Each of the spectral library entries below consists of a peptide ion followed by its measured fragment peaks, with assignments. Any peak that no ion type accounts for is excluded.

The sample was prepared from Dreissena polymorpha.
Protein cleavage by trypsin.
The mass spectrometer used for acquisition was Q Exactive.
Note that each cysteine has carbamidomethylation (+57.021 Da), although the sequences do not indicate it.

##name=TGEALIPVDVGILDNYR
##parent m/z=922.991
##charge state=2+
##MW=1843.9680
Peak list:
1260.657(999) (y11)|472.240(210) (b5)|949.510(192) (y8)
359.155(185) (b4)|452.224(142) (y3)|444.245(122) (a5)
454.229(114) (b5-H2O)|288.118(98) (b3)|258.108(90) (int. GEA)
1373.745(87) (y12)|201.087(62) (int. EA)|341.145(61) (b4-H2O)
1064.534(60) (y9)|850.439(56) (y7)|175.119(50) (y1)
159.076(46) (b2)|585.326(42) (b6)|557.328(32) (a6)
1243.636(30) (y11-NH3)|169.134(29) (int. PV-CO)|1163.601(29) (y10)
312.155(28) (int. PVD)|371.191(27) (int. GEAL)|680.334(27) (y5)
185.128(26) (int. AL)|197.128(23) (int. PV)|136.076(22) (imm. Y)
187.071(20) (int. GE)|1486.824(20) (y13)|270.107(18) (b3-H2O)
1242.643(18) (y11-H2O)|435.198(14) (y3-NH3)|468.244(14) (int. PVDVG)
157.133(13) (int. AL-CO)|581.327(12) (int. PVDVGI)
Certainty: 0.99

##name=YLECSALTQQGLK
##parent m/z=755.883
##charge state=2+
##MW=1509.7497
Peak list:
249.159(999) (a2)|136.076(933) (imm. Y)|277.154(429) (b2)
674.384(375) (y6)|945.546(366) (y9)|1105.568(283) (y10)
129.102(280) (y1-H2O)|787.470(280) (y7)|1234.611(260) (y11)
858.502(241) (y8)|147.113(160) (y1)|445.276(135) (y4)
317.218(131) (y3)|573.335(119) (y5)|130.086(114) (y1-NH3)
133.043(112) (imm. C(cam))|406.197(97) (b3)|319.108(80) (int. CSA)
215.139(74) (int. LT)|556.311(74) (y5-NH3)|290.080(69) (int. EC)
1216.592(65) (y11-H2O)|243.134(64) (int. LE)|427.265(36) (y4-H2O)
272.070(34) (int. EC-H2O)
Certainty: 0.99

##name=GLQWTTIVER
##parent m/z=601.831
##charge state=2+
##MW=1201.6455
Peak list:
904.488(999) (y7)|101.071(886) (imm. Q)|718.410(876) (y6)
143.118(822) (a2)|86.097(750) (imm. L/I)|175.119(488) (y1)
617.363(441) (y5)|171.113(406) (b2)|84.045(340) (imm. E-H2O)
507.772(324) (y8-H2O^2)|299.171(278) (b3)|403.229(253) (y3)
516.315(208) (y4)|1015.517(163) (y8-NH3)|1032.546(159) (y8)
201.123(156) (int. VE-CO)|304.162(116) (y2)|886.482(106) (y7-H2O)
215.139(86) (int. TI)|229.118(77) (int. VE)|887.470(72) (y7-NH3)
159.092(65) (imm. W)|158.093(60) (y1-NH3)|271.177(54) (a3)
102.055(35) (imm. E)|386.206(33) (y3-NH3)|485.252(33) (b4)
700.401(32) (y6-H2O)|315.144(32) (int. QW)
Certainty: 0.99

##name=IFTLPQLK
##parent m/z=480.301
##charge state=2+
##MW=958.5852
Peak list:
86.097(999) (imm. L/I)|485.308(555) (y4)|120.081(461) (imm. F)
233.164(358) (a2)|226.118(224) (int. PQ)|699.443(197) (y6)
339.203(147) (int. LPQ)|260.196(94) (y2)|261.159(93) (b2)
70.066(67) (imm. P)|598.393(60) (y5)|84.081(45) (imm. K-NH3)
344.195(43) (b3-H2O)|147.113(43) (y1)|130.086(39) (y1-NH3)
129.102(39) (y1-H2O)|828.487(38) (y7-H2O)|187.144(30) (int. TL-CO)
371.232(24) (y3-NH3)|362.206(18) (b3)|388.252(15) (y3)
84.045(14) (imm. Q-NH3)|468.286(14) (y4-NH3)|467.300(12) (y4-H2O)
215.139(11) (int. TL)|414.750(11) (y7-H2O^2)
Certainty: 0.99